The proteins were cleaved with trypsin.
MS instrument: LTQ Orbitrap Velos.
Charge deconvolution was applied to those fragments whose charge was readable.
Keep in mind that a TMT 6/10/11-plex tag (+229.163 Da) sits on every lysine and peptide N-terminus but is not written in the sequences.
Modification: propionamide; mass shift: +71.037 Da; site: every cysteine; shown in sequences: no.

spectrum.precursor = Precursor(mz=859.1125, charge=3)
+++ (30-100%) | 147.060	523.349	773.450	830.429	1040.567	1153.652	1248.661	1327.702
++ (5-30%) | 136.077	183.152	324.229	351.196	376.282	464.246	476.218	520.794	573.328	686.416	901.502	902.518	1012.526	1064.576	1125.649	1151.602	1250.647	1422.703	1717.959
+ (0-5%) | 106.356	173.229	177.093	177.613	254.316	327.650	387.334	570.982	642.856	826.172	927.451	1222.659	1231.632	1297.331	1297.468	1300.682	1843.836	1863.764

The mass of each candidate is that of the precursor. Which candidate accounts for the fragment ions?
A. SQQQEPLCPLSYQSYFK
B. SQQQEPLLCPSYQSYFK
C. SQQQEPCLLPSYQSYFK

Chosen: B (SQQQEPLLCPSYQSYFK).

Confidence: 0.99
Peak identities: imm(Y) (136.077), PLL internal (324.229), y1 (376.282), PSYQ internal (476.218), y2 (523.349), b3 (573.328), y3 (686.416), y4 (773.450), b5 (830.429), y5 (901.502), b7 (1040.567), y6 (1064.576), y7 (1151.602), b8 (1153.652), y8-17 (1231.632), y8 (1248.661), b9 (1327.702), y9 (1422.703)